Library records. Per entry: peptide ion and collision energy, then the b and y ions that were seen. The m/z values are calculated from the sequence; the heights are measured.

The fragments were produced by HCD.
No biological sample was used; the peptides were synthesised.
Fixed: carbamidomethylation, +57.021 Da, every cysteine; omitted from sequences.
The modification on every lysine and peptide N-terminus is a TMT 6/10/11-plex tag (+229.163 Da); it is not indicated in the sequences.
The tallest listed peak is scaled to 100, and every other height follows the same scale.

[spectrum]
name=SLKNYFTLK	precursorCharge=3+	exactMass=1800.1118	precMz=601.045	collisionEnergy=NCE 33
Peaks
m=532.829;h=100 b5^2+
m=606.363;h=88 b6^2+
m=590.407;h=69 y3
m=656.887;h=55 b7^2+
m=451.297;h=47 b4^2+
m=737.476;h=47 y4
m=376.276;h=43 y1
m=489.360;h=32 y2
m=394.276;h=25 b3^2+
m=713.429;h=23 b8^2+
m=742.966;h=21 y8^2+
m=686.424;h=19 y7^2+
m=317.202;h=15 b1
m=900.539;h=13 y5
m=1014.582;h=11 y6
m=430.286;h=9 b2

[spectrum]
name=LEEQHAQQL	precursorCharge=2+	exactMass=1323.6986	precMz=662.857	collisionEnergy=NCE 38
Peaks
m=729.398;h=100 b4
m=433.732;h=95 b5^2+
m=469.251;h=58 b6^2+
m=533.280;h=49 b7^2+
m=866.457;h=28 b5
m=601.339;h=27 b3
m=597.309;h=16 b8^2+
m=937.494;h=14 b6
m=472.297;h=13 b2
m=260.160;h=8 y2
m=343.254;h=6 b1
m=132.102;h=3 y1
m=596.315;h=3 y5
m=1065.553;h=3 b7
m=388.219;h=2 y3

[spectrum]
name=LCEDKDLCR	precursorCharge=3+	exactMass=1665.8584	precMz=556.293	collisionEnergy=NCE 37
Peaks
m=610.323;h=100 b6^2+
m=448.234;h=52 y3
m=747.354;h=40 b4
m=460.763;h=36 y5^2+
m=175.119;h=30 y1
m=746.881;h=23 b8^2+
m=666.865;h=19 b7^2+
m=662.813;h=17 y8^2+
m=343.254;h=11 b1
m=503.285;h=8 b2
m=518.276;h=8 y6^2+
m=552.810;h=7 b5^2+
m=632.328;h=6 b3
m=335.150;h=4 y2
m=563.261;h=3 y4
m=582.798;h=2 y7^2+

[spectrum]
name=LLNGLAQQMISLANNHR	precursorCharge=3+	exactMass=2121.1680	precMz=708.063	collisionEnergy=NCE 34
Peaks
m=740.487;h=100 b5
m=811.417;h=84 y7
m=627.403;h=72 b4
m=924.501;h=58 y8
m=811.524;h=47 b6
m=611.301;h=45 y5
m=939.582;h=32 b7
m=1055.542;h=31 y9
m=724.385;h=28 y6
m=540.264;h=20 y4
m=175.119;h=17 y1
m=1067.641;h=15 b8
m=1183.600;h=14 y10
m=406.212;h=11 y7^2+
m=456.338;h=11 b2
m=570.381;h=11 b3
m=312.178;h=10 y2
m=343.254;h=7 b1
m=462.754;h=7 y8^2+
m=1198.682;h=7 b9
m=426.221;h=6 y3
m=362.696;h=5 y6^2+
m=306.154;h=3 y5^2+
m=528.274;h=3 y9^2+
m=1311.659;h=3 y11
m=592.304;h=1 y10^2+

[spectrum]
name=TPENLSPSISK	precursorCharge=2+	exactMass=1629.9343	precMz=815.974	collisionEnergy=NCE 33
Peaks
m=331.218;h=100 b1
m=760.477;h=75 y5
m=463.308;h=33 y2
m=847.509;h=33 y6
m=1300.731;h=23 y10
m=871.472;h=20 b6
m=376.276;h=19 y1
m=671.356;h=19 b4
m=784.440;h=17 b5
m=557.313;h=13 b3
m=576.392;h=7 y3
m=650.869;h=7 y10^2+
m=960.593;h=7 y7
m=1074.636;h=7 y8
m=663.424;h=5 y4
m=1055.557;h=3 b8
m=1168.641;h=3 b9
m=380.742;h=2 y5^2+
m=1255.673;h=2 b10
m=1203.678;h=1 y9

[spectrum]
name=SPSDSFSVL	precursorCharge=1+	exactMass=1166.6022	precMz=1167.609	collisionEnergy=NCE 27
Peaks
m=616.314;h=100 b4
m=1036.515;h=62 b8
m=937.446;h=41 b7
m=317.202;h=37 b1
m=851.415;h=33 y8
m=850.414;h=32 b6
m=703.346;h=21 b5
m=501.287;h=8 b3

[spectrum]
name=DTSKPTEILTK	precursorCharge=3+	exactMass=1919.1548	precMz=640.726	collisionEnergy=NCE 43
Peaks
m=609.343;h=100 b7^2+
m=477.323;h=80 y2
m=376.276;h=79 y1
m=345.197;h=72 b1
m=590.407;h=59 y3
m=445.771;h=49 b4^2+
m=1030.635;h=45 y7
m=665.885;h=27 b8^2+
m=703.492;h=25 y4
m=533.277;h=24 b3
m=446.245;h=23 b2
m=544.821;h=19 b6^2+
m=722.427;h=13 b9^2+
m=788.490;h=13 y10^2+
m=890.535;h=10 b4
m=832.534;h=9 y5
m=1217.678;h=8 b7
m=933.582;h=6 y6
m=737.966;h=5 y9^2+
m=694.450;h=4 y8^2+
m=494.297;h=3 b5^2+
m=772.950;h=3 b10^2+
m=1330.762;h=3 b8
m=416.771;h=2 y5^2+
m=987.588;h=2 b5
m=1088.635;h=2 b6

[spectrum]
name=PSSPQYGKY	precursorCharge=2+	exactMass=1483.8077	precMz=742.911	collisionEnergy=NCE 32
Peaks
m=984.535;h=100 y6
m=501.287;h=55 b3
m=652.374;h=45 b8^2+
m=596.361;h=30 y3
m=1071.567;h=27 y7
m=759.424;h=26 y4
m=414.255;h=24 b2
m=726.398;h=18 b5
m=889.462;h=18 b6
m=1158.599;h=18 y8
m=539.339;h=8 y2
m=946.483;h=8 b7
m=887.482;h=5 y5
m=492.771;h=3 y6^2+

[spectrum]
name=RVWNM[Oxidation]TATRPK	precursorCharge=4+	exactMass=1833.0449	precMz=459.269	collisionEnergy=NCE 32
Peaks
m=401.261;h=100 y5^2+
m=473.328;h=86 y2
m=451.785;h=43 y6^2+
m=237.168;h=29 y2^2+
m=454.582;h=29 b9^3+
m=376.276;h=14 y1

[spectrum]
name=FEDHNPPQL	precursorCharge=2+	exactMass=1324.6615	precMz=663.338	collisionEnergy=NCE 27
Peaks
m=454.266;h=100 y4
m=872.410;h=42 b5
m=436.709;h=22 b5^2+
m=597.791;h=20 b8^2+
m=485.235;h=15 b6^2+
m=357.213;h=11 y3
m=758.367;h=10 b4
m=621.308;h=7 b3
m=568.309;h=5 y5
m=379.687;h=2 b4^2+
m=506.281;h=2 b2
m=969.463;h=2 b6
m=260.160;h=1 y2
m=533.761;h=1 b7^2+

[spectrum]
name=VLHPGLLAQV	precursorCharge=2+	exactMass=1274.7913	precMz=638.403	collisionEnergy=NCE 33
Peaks
m=423.774;h=100 b6^2+
m=480.316;h=78 b7^2+
m=515.834;h=66 b8^2+
m=579.382;h=63 b3
m=579.863;h=41 b9^2+
m=367.232;h=40 b5^2+
m=442.323;h=16 b2
m=697.424;h=13 y7
m=246.145;h=9 y2
m=846.540;h=6 b6
m=959.624;h=6 b7
m=1030.661;h=6 b8
m=329.239;h=5 b1
m=317.182;h=3 y3
m=733.456;h=3 b5
m=430.266;h=2 y4

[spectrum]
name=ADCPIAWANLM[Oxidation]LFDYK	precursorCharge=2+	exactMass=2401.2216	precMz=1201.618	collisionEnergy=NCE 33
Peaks
m=539.339;h=100 y2
m=416.234;h=72 b2
m=857.439;h=54 b6
m=576.265;h=39 b3
m=786.402;h=39 b5
m=376.276;h=28 y1
m=1043.518;h=24 b7
m=654.366;h=22 y3
m=801.434;h=20 y4
m=1114.555;h=17 b8
m=914.518;h=13 y5
m=301.207;h=11 b1
m=1228.598;h=11 b9
m=673.318;h=9 b4
m=1341.682;h=7 b10
m=1061.554;h=6 y6
m=1359.718;h=6 y9
m=1288.681;h=4 y8
m=1545.797;h=4 y10
m=1616.834;h=4 y11
m=913.989;h=2 y13^2+

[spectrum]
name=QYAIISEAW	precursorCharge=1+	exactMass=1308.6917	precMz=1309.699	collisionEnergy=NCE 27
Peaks
m=1105.609;h=100 b8
m=818.497;h=97 b5
m=705.413;h=82 b4
m=1034.572;h=70 b7
m=592.329;h=37 b3
m=905.529;h=36 b6
m=521.292;h=16 b2
m=358.229;h=11 b1
m=952.477;h=1 y8